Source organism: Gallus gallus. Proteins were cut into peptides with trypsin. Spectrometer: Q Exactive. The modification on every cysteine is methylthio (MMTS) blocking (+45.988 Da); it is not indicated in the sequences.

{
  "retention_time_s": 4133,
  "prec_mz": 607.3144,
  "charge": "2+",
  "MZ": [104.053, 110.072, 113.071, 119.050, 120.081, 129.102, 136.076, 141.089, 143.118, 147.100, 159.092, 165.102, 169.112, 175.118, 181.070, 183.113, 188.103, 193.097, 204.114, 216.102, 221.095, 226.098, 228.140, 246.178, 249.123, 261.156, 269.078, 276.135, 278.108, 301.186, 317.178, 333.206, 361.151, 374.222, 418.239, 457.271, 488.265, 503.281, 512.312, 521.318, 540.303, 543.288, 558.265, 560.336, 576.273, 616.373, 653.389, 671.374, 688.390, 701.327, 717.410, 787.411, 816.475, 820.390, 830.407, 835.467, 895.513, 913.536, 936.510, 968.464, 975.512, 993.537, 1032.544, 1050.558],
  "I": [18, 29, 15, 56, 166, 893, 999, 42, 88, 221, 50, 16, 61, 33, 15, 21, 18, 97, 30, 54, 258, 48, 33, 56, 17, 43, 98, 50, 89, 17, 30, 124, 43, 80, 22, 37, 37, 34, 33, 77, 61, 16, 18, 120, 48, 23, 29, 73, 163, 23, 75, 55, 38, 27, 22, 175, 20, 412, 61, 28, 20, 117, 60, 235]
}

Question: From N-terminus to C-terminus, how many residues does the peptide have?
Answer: Residue count: 11.

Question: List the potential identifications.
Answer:
- YGGTFQNLSVK | 0.99

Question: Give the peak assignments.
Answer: 136.076 -> Imm-Y; 129.102 -> y1-H2O; 221.095 -> b2; 1050.558 -> y10; 835.467 -> y7; 120.081 -> Imm-F; 688.390 -> y6; 560.336 -> y5; 993.537 -> y9; 193.097 -> a2; 671.374 -> y6-NH3; 936.510 -> y8; 1032.544 -> y10-H2O; 246.178 -> y2; 276.135 -> int. FQ; 361.151 -> b4-H2O; 488.265 -> y9-H2O 2+; 968.464 -> b9; 418.239 -> y7 2+; 975.512 -> y9-H2O; 249.123 -> int. TF
Likely also present: GIKPVTLELGGK/2 at m/z 606.37, with 261.156 -> y3; 503.281 -> y5; 717.410 -> y7; 913.536 -> y9